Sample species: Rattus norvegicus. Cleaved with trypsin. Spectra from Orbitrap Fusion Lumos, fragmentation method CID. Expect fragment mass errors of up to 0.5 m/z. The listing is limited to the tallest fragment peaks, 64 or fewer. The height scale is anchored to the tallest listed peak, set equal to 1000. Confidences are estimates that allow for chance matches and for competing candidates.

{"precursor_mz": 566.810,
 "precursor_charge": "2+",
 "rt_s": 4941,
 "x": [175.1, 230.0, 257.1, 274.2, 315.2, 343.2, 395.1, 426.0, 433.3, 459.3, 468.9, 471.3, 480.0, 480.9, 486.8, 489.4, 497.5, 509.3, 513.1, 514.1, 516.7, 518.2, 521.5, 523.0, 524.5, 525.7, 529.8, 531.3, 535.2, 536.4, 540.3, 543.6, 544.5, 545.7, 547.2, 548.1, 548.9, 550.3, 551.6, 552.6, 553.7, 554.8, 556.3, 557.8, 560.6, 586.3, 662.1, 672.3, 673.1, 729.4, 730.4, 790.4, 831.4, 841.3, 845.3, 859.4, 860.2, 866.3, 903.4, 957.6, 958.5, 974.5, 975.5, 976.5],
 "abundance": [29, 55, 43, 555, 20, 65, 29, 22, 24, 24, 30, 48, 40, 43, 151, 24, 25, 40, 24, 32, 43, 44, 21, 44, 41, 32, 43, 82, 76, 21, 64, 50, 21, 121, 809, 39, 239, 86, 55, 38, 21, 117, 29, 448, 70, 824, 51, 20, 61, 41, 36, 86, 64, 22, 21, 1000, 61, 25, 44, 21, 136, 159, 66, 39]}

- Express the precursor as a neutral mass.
  Mass (neutral) 1131.605 Da, computed as (m/z − 1.00728) × 2.

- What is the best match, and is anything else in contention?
    (tmt)-LQDSGEVR - 99%

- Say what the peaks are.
  y1 (175.1); y2-NH3 (257.1); y2 (274.2); a1 (315.2); b1 (343.2); b2 (471.3); y5 (547.2); y5 M+1 (548.1); p-H2O++ (557.8); b3 (586.3); y7 (790.4); a6 (831.4); b6-H2O (841.3); b6 (859.4); b6 M+1 (860.2); b7 (958.5)